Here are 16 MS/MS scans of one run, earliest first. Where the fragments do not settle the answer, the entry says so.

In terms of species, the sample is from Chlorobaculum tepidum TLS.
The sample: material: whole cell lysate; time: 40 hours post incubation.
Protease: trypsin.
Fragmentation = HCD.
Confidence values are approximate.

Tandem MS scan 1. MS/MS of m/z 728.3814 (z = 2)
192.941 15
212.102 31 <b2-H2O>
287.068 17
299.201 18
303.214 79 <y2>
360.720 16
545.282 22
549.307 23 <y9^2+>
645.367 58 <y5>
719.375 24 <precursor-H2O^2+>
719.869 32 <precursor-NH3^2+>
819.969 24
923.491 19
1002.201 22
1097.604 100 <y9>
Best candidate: QTEPNQINIDKR
Probability correct: 0.90
Also possible: n/a
PTMs: none; Calculated monoisotopic mass: 1454.7478 Da; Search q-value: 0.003; Observed mass: 1454.748 Da

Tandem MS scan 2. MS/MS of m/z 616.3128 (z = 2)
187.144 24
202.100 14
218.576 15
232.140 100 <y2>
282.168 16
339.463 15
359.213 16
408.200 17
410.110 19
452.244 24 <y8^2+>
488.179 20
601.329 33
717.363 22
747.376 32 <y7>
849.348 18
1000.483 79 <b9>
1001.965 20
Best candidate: VNDRGPFVDGR
Probability correct: 0.90
Also possible: n/a
PTMs: none; Calculated monoisotopic mass: 1230.6105 Da; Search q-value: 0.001; Observed mass: 1230.611 Da

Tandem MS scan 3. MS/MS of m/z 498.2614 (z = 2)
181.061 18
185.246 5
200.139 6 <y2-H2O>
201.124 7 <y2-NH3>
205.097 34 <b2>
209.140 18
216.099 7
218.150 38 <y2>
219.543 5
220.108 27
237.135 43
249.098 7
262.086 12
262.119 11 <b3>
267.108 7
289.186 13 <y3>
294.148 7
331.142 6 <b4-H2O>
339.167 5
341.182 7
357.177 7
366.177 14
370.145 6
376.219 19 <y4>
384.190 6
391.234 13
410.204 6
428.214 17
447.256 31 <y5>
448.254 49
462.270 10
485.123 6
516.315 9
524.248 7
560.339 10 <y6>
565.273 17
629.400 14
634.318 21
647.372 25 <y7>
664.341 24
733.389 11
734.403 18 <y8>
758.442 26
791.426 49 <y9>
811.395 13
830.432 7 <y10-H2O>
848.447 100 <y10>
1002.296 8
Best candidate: FGGSSIASAAK
Probability correct: 0.99
Also possible: n/a
PTMs: none; Calculated monoisotopic mass: 994.5084 Da; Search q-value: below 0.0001; Observed mass: 994.508 Da
Another precursor seems to contribute: VHELNAIAK/2 at m/z 497.79, with 237.135 -> b2; 366.177 -> b3; 516.315 -> y5; 629.400 -> y6; 664.341 -> b6; 758.442 -> y7

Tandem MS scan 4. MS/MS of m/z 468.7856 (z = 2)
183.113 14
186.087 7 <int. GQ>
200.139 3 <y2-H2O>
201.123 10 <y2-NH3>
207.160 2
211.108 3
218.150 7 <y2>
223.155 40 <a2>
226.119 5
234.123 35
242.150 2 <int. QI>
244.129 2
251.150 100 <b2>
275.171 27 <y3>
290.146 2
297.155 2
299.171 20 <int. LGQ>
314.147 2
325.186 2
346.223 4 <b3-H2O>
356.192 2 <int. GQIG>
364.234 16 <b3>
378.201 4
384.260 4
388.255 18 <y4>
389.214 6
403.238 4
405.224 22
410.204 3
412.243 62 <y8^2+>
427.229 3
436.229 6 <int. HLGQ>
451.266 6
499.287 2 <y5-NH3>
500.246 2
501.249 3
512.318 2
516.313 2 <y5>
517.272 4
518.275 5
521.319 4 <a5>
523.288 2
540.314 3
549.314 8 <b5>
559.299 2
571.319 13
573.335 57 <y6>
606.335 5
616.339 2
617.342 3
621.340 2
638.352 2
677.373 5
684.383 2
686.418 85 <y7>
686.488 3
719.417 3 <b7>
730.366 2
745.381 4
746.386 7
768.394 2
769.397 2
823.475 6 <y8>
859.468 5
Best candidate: LHLGQIGAK
Probability correct: 0.99
Also possible: n/a
PTMs: none; Calculated monoisotopic mass: 935.5553 Da; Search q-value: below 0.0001; Observed mass: 935.557 Da
Another precursor seems to contribute: EVADKIEVQVDR/3 at m/z 467.58, with 290.146 -> y2; 389.214 -> y3; 517.272 -> y4; 616.339 -> y5; 745.381 -> y6

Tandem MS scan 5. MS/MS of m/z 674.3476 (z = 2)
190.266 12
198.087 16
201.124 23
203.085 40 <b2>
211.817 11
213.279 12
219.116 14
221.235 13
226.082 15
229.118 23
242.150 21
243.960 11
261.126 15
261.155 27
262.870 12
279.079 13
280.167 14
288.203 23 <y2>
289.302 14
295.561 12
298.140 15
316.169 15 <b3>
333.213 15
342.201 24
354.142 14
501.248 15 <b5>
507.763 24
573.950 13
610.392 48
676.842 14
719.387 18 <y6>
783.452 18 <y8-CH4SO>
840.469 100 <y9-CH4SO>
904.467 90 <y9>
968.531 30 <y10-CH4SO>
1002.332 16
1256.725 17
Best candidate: MALQGGAGM[+15.9949]VQLR
Probability correct: 0.99
Also possible: n/a
PTMs: oxidation on M9; Calculated monoisotopic mass: 1346.6799 Da; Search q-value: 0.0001; Observed mass: 1346.681 Da

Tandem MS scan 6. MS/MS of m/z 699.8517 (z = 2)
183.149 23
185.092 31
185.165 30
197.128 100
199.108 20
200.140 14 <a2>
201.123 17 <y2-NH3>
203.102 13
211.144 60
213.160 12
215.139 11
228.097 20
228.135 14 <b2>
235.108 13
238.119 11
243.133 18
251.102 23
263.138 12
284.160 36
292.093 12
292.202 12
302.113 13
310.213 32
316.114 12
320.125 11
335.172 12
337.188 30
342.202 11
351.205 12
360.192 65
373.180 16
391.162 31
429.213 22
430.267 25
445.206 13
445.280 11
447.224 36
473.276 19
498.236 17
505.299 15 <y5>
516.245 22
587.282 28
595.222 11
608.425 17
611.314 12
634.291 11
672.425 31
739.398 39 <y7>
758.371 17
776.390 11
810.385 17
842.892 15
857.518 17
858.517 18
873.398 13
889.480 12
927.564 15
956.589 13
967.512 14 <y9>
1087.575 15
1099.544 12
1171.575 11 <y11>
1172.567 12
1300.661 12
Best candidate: INGM[+15.9949]DISFVTSAK
Probability correct: 0.90
Also possible: n/a
PTMs: oxidation on M4; Calculated monoisotopic mass: 1397.6861 Da; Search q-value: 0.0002; Observed mass: 1397.689 Da

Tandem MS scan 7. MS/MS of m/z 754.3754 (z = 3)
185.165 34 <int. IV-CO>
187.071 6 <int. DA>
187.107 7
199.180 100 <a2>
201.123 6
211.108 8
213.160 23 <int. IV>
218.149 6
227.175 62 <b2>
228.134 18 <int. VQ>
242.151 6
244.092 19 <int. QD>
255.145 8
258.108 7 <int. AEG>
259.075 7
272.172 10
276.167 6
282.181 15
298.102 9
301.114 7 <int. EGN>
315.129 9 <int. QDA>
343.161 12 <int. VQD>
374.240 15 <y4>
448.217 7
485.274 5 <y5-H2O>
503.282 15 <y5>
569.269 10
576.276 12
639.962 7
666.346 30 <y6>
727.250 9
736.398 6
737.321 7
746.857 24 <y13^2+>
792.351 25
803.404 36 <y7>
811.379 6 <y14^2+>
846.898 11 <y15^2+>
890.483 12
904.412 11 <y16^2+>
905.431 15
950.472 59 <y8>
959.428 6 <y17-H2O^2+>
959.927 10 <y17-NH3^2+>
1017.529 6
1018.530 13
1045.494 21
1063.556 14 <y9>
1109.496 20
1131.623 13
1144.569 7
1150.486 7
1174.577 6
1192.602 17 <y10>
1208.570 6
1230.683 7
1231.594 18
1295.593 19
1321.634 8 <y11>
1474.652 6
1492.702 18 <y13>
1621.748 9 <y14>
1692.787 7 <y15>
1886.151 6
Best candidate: IIVQDAEGNEEIFHYEGGLK
Probability correct: 0.99
Also possible: n/a
PTMs: none; Calculated monoisotopic mass: 2260.1012 Da; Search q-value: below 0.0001; Observed mass: 2260.104 Da

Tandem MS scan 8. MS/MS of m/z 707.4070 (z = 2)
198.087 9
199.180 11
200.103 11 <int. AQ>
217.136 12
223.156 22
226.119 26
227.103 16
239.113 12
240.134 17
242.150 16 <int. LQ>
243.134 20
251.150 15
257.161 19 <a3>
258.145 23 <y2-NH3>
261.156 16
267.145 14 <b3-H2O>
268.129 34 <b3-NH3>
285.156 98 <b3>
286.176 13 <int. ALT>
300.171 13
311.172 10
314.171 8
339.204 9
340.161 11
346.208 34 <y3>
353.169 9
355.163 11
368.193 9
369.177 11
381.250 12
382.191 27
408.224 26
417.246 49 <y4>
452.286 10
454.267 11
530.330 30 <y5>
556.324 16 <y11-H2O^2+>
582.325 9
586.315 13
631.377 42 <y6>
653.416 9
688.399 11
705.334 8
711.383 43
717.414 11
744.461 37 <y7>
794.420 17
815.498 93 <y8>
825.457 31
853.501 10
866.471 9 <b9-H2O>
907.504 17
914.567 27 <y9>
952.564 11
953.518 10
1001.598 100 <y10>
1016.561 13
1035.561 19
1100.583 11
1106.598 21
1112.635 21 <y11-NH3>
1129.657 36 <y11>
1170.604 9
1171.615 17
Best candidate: NGLQSVALTIAAQK
Probability correct: 0.99
Also possible: n/a
PTMs: none; Calculated monoisotopic mass: 1412.7987 Da; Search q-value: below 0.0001; Observed mass: 1412.799 Da

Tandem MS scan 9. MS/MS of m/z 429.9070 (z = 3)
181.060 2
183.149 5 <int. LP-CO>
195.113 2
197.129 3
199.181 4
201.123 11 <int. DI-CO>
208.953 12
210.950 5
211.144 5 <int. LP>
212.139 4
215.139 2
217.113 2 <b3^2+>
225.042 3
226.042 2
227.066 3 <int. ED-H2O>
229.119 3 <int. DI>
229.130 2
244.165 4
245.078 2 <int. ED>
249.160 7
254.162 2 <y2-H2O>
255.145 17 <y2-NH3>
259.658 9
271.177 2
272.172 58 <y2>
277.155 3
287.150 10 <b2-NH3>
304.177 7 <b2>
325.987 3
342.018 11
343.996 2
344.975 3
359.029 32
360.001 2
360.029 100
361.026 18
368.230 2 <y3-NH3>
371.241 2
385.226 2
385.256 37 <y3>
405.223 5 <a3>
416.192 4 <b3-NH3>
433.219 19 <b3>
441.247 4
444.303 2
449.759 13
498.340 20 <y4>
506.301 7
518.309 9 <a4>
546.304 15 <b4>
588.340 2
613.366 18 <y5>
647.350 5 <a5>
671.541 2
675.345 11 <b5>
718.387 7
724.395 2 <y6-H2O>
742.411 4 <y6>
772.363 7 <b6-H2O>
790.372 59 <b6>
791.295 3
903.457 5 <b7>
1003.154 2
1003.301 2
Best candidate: FRELEDILPR
Probability correct: 0.99
Also possible: n/a
PTMs: none; Calculated monoisotopic mass: 1286.6983 Da; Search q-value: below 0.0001; Observed mass: 1286.699 Da

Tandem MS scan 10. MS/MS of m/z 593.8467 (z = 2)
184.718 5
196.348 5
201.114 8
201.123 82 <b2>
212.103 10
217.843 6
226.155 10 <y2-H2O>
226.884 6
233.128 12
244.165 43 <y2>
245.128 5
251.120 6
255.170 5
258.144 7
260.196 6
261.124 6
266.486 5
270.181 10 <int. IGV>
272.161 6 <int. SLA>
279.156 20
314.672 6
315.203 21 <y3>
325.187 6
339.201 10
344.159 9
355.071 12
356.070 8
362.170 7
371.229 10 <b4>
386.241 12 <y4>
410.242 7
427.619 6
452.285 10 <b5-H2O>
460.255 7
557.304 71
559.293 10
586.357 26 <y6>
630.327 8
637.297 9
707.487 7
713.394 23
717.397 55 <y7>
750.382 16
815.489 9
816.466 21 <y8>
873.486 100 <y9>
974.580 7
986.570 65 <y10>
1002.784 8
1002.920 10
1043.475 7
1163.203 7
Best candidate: SIIGVMSLAAPK
Probability correct: 0.99
Also possible: n/a
PTMs: none; Calculated monoisotopic mass: 1185.6791 Da; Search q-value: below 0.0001; Observed mass: 1185.679 Da

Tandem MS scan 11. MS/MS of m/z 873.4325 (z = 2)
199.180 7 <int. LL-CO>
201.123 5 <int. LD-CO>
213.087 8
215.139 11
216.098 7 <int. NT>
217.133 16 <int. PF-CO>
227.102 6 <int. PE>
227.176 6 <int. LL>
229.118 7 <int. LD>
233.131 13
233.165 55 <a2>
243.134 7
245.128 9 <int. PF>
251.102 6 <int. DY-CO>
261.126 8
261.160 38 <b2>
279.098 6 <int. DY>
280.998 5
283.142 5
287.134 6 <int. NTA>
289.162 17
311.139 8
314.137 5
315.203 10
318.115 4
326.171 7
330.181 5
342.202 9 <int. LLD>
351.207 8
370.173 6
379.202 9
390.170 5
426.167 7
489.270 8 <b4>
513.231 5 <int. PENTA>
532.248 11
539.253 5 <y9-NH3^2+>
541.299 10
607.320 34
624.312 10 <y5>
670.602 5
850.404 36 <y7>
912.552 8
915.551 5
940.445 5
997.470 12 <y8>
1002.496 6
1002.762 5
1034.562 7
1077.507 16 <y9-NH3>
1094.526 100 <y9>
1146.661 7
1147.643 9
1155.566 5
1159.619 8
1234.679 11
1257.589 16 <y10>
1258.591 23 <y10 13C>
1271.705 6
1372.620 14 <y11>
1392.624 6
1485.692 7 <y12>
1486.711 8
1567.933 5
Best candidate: FLLDYPFPENTAYR
Probability correct: 0.99
Also possible: n/a
PTMs: none; Calculated monoisotopic mass: 1744.8461 Da; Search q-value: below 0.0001; Observed mass: 1744.850 Da

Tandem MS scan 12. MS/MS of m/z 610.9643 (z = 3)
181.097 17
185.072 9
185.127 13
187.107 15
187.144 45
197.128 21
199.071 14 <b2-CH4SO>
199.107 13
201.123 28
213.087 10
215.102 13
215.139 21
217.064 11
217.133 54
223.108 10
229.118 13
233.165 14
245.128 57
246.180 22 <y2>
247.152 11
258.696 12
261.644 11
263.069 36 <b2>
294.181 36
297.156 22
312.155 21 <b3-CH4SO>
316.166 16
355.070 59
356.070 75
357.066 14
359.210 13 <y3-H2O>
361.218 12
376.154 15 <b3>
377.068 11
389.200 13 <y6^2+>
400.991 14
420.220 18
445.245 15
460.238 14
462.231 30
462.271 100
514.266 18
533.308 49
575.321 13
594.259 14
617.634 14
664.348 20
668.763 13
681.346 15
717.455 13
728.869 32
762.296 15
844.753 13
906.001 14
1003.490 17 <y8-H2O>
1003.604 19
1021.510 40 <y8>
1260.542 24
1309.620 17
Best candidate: M[+15.9949]DLSSFLPFRDEMVK
Probability correct: 0.90
Also possible: n/a
PTMs: oxidation on M1; Calculated monoisotopic mass: 1829.8692 Da; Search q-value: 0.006; Observed mass: 1829.871 Da

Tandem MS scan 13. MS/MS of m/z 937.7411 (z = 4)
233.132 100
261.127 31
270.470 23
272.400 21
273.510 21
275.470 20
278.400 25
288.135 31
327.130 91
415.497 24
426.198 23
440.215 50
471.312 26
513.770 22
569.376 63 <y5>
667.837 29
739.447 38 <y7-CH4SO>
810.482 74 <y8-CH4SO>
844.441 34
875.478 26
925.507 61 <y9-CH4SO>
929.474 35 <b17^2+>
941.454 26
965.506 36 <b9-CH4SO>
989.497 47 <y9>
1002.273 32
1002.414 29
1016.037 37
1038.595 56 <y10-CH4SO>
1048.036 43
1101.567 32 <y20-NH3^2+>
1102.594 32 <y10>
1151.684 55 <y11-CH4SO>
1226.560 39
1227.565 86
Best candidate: TRPELAM[+15.9949]VDSDKGITNLHVPNDIIIDASM[+15.9949]PVVVR
Probability correct: 0.60
Also possible: something else 0.40
Observed mass: 3746.935 Da

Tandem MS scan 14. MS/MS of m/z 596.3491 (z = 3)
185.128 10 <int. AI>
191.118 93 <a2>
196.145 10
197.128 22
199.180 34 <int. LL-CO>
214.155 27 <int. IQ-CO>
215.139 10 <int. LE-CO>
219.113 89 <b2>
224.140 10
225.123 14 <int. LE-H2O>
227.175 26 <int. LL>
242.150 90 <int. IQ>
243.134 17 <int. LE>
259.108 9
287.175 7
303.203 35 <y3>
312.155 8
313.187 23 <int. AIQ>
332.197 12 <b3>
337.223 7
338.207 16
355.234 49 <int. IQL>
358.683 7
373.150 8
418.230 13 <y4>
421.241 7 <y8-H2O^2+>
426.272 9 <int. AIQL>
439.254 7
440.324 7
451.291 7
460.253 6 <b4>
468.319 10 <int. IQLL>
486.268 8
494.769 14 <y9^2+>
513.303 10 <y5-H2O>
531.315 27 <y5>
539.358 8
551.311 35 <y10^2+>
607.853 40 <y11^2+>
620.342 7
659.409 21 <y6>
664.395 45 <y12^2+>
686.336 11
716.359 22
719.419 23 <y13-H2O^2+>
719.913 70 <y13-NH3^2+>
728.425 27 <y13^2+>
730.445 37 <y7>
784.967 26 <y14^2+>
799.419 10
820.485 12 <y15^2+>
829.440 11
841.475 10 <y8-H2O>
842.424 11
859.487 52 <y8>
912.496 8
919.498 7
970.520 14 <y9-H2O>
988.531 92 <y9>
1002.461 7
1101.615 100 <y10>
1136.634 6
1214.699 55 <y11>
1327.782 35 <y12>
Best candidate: FAIQLLLEEAKLDGVK
Probability correct: 0.99
Also possible: n/a
PTMs: none; Calculated monoisotopic mass: 1786.0240 Da; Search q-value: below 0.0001; Observed mass: 1786.025 Da

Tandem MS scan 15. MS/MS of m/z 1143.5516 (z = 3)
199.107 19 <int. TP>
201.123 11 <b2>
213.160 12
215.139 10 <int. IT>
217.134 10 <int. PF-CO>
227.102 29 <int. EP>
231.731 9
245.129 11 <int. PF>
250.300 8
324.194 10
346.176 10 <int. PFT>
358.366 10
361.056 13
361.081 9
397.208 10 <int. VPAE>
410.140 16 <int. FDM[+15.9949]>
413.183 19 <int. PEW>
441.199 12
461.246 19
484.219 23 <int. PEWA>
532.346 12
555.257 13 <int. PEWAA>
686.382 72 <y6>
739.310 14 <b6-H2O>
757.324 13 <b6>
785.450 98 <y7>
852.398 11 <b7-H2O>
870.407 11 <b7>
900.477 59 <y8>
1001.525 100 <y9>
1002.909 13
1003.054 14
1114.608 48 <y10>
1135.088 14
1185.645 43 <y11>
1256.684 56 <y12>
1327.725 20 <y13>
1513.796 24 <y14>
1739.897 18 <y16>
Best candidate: TVFDM[+15.9949]FIEESEPFTPEWAAAITDVPAETIR
Probability correct: 0.90
Also possible: n/a
PTMs: oxidation on M5; Calculated monoisotopic mass: 3427.6170 Da; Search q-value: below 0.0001; Observed mass: 3427.633 Da

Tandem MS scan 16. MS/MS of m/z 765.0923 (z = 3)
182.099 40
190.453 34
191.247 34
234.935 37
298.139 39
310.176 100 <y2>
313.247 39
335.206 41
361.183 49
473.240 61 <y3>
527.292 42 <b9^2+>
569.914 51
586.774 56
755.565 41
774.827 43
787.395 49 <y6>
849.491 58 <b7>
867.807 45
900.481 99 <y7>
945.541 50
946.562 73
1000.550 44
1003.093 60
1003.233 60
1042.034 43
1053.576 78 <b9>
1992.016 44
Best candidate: KLYSPIFFGLQVLQSVYYK
Probability correct: 0.90
Also possible: n/a
PTMs: none; Calculated monoisotopic mass: 2292.2558 Da; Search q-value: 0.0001; Observed mass: 2292.255 Da